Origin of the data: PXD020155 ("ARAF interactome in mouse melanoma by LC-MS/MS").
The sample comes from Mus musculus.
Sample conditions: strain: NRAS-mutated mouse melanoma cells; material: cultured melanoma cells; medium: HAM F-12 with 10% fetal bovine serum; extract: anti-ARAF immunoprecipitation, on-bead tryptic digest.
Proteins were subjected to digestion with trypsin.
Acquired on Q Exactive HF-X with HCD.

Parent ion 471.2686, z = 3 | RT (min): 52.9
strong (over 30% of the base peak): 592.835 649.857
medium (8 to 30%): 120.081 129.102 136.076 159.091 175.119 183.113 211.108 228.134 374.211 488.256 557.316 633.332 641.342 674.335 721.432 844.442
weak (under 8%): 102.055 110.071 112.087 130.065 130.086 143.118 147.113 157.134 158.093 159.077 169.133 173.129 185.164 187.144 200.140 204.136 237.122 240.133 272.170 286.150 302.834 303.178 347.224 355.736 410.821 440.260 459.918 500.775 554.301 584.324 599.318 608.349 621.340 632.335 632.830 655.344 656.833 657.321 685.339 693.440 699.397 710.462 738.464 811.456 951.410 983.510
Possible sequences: {"LNALRGLWNAQR": 0.99}
Chemical formula: C62H102N22O16
Precursor error: -0.3 ppm
Intensity explained: 65%
Backbone bonds with an ion: 10 of 11
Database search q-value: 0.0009
Protein match: HECT domain E3 ubiquitin protein ligase 4 (Hectd4, E9Q2E4)
Neutral mass: 1410.784 Da
Interpreted peaks: 175.119 (y1); 303.178 (y2); 374.211 (y3); 488.256 (y4); 674.335 (y5); 844.442 (y7); 500.775 (y8++); 557.316 (y9++); 592.835 (y10++); 649.857 (y11++); 228.134 (b2); 738.464 (b7); 158.093 (y1-NH3); 286.150 (y2-NH3); 983.510 (y8-NH3); 584.324 (y10-NH3++); 641.342 (y11-NH3++); 211.108 (b2-NH3); 608.349 (b6-NH3); 721.432 (b7-NH3); 200.140 (a2); 710.462 (a7); 112.087 (imm R-NH3); 159.091 (imm W)